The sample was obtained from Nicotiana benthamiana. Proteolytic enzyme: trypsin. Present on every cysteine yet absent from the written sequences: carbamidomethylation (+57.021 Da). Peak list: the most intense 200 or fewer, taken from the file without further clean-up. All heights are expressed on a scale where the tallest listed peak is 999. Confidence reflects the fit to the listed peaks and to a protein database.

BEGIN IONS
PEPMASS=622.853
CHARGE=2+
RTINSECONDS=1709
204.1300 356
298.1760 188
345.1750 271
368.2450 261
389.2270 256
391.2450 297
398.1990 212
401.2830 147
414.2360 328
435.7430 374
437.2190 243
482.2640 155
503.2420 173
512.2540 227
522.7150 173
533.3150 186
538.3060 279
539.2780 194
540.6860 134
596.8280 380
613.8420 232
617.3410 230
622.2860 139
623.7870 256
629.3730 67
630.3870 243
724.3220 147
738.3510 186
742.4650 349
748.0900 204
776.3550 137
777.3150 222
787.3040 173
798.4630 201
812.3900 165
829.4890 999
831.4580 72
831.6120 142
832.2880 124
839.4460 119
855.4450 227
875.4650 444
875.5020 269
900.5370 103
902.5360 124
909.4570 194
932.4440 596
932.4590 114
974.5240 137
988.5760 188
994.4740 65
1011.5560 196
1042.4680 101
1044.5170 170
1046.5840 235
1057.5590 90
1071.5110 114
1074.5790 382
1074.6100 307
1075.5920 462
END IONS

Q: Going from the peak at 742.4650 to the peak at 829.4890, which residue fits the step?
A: The residue matching the gap of 87.0240 is serine (S), residue mass 87.0320.

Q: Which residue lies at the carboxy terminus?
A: Residue: arginine (R).

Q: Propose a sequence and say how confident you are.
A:
- AVSSASLNNLLR: 99%

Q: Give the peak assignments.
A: 401.2830 y3, 629.3730 y5, 742.4650 y6, 829.4890 y7, 900.5370 y8, 1074.5790 y10, 345.1750 b4, 503.2420 b6, 1057.5590 y10-NH3, 398.1990 b5-H2O, 613.8420 p-H2O^2